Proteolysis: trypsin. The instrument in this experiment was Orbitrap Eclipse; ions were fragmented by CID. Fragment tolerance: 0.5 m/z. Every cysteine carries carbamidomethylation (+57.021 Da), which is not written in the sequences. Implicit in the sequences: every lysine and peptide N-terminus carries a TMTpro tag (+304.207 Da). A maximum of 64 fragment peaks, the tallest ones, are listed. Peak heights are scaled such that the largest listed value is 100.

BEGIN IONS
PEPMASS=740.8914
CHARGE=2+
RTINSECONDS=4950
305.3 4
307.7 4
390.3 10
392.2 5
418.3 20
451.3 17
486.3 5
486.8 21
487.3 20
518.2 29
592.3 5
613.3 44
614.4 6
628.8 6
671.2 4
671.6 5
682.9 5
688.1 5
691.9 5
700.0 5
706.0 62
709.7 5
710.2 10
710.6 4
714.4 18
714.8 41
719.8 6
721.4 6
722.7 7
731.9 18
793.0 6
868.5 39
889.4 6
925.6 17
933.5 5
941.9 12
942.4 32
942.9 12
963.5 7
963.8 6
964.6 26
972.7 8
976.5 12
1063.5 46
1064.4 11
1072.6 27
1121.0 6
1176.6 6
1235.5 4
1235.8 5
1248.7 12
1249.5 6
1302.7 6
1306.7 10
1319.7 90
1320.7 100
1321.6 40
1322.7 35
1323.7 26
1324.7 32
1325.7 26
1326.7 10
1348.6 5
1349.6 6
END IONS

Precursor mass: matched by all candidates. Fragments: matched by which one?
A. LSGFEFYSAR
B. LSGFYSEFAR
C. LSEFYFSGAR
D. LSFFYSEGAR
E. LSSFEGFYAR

E = LSSFEGFYAR.

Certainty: 0.99
Annotation:
a_1	390.3
y_3-NH3	392.2
b_1	418.3
b_2-H2O	487.3
b_3	592.3
y_5	613.3
y_5 isotope	614.4
b_4-H2O	721.4
parent-H2O 2+	731.9
b_5	868.5
y_7	889.4
b_6	925.6
y_8	976.5
y_9	1063.5
y_9 isotope	1064.4
b_7	1072.6
b_8	1235.8
b_9	1306.7